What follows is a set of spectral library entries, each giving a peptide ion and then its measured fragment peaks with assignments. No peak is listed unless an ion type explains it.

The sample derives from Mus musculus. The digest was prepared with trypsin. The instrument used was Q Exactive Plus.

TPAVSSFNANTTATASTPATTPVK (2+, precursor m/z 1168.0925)
199.11	245	b_2
270.14	856	b_3
341.22	370	a_4
343.23	626	y_3
369.21	437	b_4
444.28	238	y_4
713.42	999	y_7
901.49	325	y_9
1073.59	495	y_11
1144.61	448	y_12
1245.65	380	y_13
1346.70	337	y_14
1460.74	593	y_15
1531.78	405	y_16
1879.95	273	y_19
1966.95	560	y_20
Chance of being right: 0.99

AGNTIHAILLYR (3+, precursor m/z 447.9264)
101.07	408	a_2
110.07	714	imm H
129.07	435	b_2
136.08	157	imm Y
158.09	35	y_1-NH3
172.07	156	int. GN
175.12	365	y_1
181.11	78	int. HA-CO
187.14	90	int. TI-CO
188.10	88	int. NT-CO
197.13	65	int. TI-H2O
198.09	97	int. NT-H2O
209.10	253	int. HA
215.14	31	int. TI
216.10	120	int. NT
223.15	30	int. IH-CO
243.11	31	b_3
251.15	114	int. IH
255.11	187	int. GNT-H2O
273.12	255	int. GNT
298.21	36	int. AIL
321.15	122	y_2-NH3
322.19	102	int. IHA
338.18	207	y_2
352.20	56	int. TIH
434.24	67	y_3-NH3
435.27	36	int. IHAI
443.27	674	y_7 2+
451.26	339	y_3
499.81	60	y_8 2+
564.35	532	y_4
594.30	72	b_6
607.35	109	y_10 2+
626.86	34	y_11-H2O 2+
627.35	84	y_11-NH3 2+
627.85	90	y_11-NH3 2+ isotope
635.86	163	y_11 2+
677.43	550	y_5
748.47	999	y_6
885.53	938	y_7
998.61	134	y_8
Chance of being right: 0.99

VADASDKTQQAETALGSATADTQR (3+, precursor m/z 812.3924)
171.11	112	b_2
175.12	77	y_1
242.15	107	int. ALG
286.14	161	b_3
303.18	34	y_2
357.17	40	b_4
404.22	202	y_3
519.25	122	y_4
558.26	35	b_11 2+
590.29	56	y_5
664.31	173	b_13-H2O 2+
691.33	376	y_6
762.37	220	y_7
849.40	305	y_8
888.41	157	y_9-H2O
906.43	999	y_9
1019.50	272	y_10
1044.50	75	b_10
1072.53	35	y_11-H2O
1090.54	50	y_11
1320.64	53	y_13
Chance of being right: 0.99

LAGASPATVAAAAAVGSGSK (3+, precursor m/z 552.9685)
129.10	999	y_1-H2O
130.09	487	y_1-NH3
147.11	967	y_1
157.13	264	a_2
185.13	231	b_2
214.12	108	int. AAA
234.14	124	y_2
242.15	176	b_3
270.14	179	int. PAT
291.16	129	y_3
378.20	128	y_4
435.22	470	y_5
534.29	393	y_6
605.32	495	y_7
651.34	280	b_8-H2O
669.35	164	b_8
676.36	460	y_8
747.40	397	y_9
768.42	112	b_9
818.43	322	y_10
889.47	281	y_11
Chance of being right: 0.99